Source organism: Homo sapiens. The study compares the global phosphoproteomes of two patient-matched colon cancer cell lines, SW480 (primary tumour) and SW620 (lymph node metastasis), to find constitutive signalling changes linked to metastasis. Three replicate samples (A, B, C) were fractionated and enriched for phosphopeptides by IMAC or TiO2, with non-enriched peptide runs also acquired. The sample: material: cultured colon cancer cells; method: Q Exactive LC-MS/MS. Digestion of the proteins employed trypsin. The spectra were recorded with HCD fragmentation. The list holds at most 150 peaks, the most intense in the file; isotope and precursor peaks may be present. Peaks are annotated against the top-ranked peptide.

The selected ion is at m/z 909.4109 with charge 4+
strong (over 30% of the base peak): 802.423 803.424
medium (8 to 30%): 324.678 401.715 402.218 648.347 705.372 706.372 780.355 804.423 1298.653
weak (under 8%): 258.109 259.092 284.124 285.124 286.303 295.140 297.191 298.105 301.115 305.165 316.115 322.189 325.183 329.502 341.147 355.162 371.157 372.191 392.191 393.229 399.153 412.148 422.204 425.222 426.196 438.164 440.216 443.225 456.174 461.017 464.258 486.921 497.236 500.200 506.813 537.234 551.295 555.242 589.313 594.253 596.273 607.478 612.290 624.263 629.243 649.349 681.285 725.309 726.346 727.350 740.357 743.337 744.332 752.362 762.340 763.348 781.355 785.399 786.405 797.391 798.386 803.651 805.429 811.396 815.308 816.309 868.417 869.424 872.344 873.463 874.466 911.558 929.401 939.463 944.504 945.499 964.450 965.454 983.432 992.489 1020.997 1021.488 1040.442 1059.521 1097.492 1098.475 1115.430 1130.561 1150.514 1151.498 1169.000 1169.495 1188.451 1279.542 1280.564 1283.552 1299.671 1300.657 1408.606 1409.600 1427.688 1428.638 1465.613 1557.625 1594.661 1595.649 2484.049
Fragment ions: 258.109 internal GEA | 259.092 internal EE | 284.124 internal PAD | 298.105 internal GEE-H2O | 301.115 internal GEGG | 305.165 y_2-NH3 | 316.115 internal GEE | 322.189 y_2 | 324.678 y_6 2+ | 325.183 y_6 2+ M+1 | 341.147 internal GPAD | 355.162 internal PAAD | 371.157 internal PSGE | 372.191 internal GGKE | 393.229 y_3 | 399.153 internal PADD | 401.715 y_8 2+ | 402.218 y_8 2+ M+1 | 422.204 b_5-H2O | 440.216 b_5 | 456.174 internal PADDG | 464.258 y_4 | 497.236 internal PAADAA | 500.200 internal PSGEE | 537.234 b_6-H2O | 551.295 y_5 | 555.242 b_6 | 594.253 b_7-H2O | 629.243 internal PSGEEE | 648.347 y_6 | 649.349 y_6 M+1 | 705.372 y_7 | 706.372 y_7 M+1 | 752.362 a_9 | 762.340 b_9-H2O | 763.348 b_9-H2O M+1 | 780.355 b_9 | 781.355 b_9 M+1 | 785.399 y_8-NH3 | 786.405 y_8-NH3 M+1 | 802.423 y_8 | 803.424 y_8 M+1 | 804.423 y_8 M+2 | 805.429 y_8 M+3 | 873.463 y_9 | 874.466 y_9 M+1 | 944.504 y_10 | 945.499 y_10 M+1 | 964.450 b_11 | 965.454 b_11 M+1 | 992.489 y_22 2+ | 1020.997 y_23 2+ | 1059.521 y_11 | 1130.561 y_12 | 1150.514 b_13 | 1169.000 b_26 2+ | 1279.542 b_14 | 1298.653 y_14 | 1408.606 b_15 | 1409.600 b_15 M+1 | 1427.688 y_15 | 1465.613 b_16 | 1594.661 b_17
Best match: VGPADDGPAPSGEEEGEGGGEAGGKEPAADAAPGPSAAFR (secure, 99%)
Theoretical neutral mass: 3633.6092 Da; Mass error: +1.5 ppm; Explained intensity: 80%; Observed mass: 3633.614 Da; Stretches of unproven order: V1-D5, G7-A9, P10-S11, G12-E13, G19-K25, P27-A28, F39-R40